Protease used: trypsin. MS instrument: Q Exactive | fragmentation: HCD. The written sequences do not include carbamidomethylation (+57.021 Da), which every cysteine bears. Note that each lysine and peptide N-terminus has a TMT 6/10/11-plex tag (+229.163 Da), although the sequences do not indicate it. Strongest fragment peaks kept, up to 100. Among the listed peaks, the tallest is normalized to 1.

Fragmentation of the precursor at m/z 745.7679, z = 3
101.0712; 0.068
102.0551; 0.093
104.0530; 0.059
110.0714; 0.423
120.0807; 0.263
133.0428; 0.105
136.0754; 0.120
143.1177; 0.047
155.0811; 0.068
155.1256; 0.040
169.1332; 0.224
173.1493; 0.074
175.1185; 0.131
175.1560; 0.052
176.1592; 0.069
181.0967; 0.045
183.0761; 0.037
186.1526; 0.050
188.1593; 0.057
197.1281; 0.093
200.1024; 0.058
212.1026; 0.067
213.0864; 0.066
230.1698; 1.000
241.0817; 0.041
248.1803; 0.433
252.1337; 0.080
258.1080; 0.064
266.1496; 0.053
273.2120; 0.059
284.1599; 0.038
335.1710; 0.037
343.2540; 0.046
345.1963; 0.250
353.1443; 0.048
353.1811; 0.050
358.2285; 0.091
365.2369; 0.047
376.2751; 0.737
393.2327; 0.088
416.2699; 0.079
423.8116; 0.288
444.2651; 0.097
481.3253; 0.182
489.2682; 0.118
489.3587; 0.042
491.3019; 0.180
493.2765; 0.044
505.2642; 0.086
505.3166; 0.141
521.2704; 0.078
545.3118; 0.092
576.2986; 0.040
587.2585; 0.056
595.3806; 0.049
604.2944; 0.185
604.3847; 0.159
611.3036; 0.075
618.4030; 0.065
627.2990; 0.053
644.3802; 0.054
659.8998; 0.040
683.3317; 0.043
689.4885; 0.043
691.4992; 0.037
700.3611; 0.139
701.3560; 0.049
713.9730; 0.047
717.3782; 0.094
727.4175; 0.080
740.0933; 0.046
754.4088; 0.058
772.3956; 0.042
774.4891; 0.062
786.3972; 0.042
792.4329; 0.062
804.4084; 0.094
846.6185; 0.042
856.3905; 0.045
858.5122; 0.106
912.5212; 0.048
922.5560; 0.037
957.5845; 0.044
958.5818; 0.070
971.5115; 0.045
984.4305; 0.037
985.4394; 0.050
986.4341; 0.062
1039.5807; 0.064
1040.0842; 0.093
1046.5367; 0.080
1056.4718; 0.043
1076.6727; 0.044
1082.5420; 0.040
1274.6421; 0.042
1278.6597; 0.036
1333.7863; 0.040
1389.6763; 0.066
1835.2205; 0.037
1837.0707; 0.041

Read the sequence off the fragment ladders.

Neutral mass 2234.282 Da (precursor m/z 745.7679, 3+).

y ladder (C-terminus first), start = water + proton (19.018):
y1 376.2751: +357.2573 = K(+229.16)
y3 846.6185: +470.3434 = a gap that may be K(+229.16) + L/I (this step gives no order)
y5 1076.6727: +230.0542 = tentatively D + D
Remainder from the last y ion to MH+: 1158.62 = an unassigned stretch

b-ion series, N-terminus onward, starting at 1.007 (a proton):
b1 345.1963: +344.1890 = D with the terminal +229.16
b2 444.2651: +99.0688 = V
b3 604.2944: +160.0293 = C(+57.02)
b4 717.3782: +113.0838 = L/I
b5 804.4084: +87.0302 = S
b7 1046.5367: +242.1283 = a gap that may be E + L/I (this step gives no order)
b9 1274.6421: +228.1054 = a gap that may be D + L/I, or E + V, or M + P, or N + N (this step gives no order)
b10 1389.6763: +115.0342 = D
From the final b ion to the whole peptide (MH+ minus water): 827.60 = an unassigned stretch

From b 1046.5367, y 1076.6727 and the neutral mass: 113.09 = L/I
From b 1274.6421, y 1076.6727 and the neutral mass: 115.02 = D

Combined: DVCLS{242.1283}LDD{470.3434}K. These steps give only the mass of each gap. Mass does not tell L from I, so L stands for either.

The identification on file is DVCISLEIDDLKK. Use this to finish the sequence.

242.1283 Da is LE, whose residues add up to 242.127.
470.3434 Da is LK[+229.1629], whose residues add up to 470.342.
The whole peptide comes to 2234.280 Da, against 2234.282 measured.

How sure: 98%
Fragment assignments: 230.1698 tag ion, 376.2751 y_1, 423.8116 y_3(2+), 345.1963 b_1, 604.2944 b_3, 481.3253 y_4(2+), 133.0428 imm(C(cam)), 444.2651 b_2, 717.3782 b_4, 804.4084 b_5, 102.0551 imm(E), 1046.5367 b_7, 416.2699 a_2, 1389.6763 b_10, 595.3806 y_6(2+), 740.0933 precursor-NH3(3+), 1076.6727 y_5, 786.3972 b_5-H2O, 1274.6421 b_9, 846.6185 y_3, 659.8998 y_7(2+), 576.2986 a_3
Probable second peptide in the scan: LSDVTLVPVSCSELEK (3+, m/z 745.42): 505.3166 y_2, 545.3118 b_3, 618.4030 y_3, 644.3802 b_4, 858.5122 b_6, 957.5845 b_7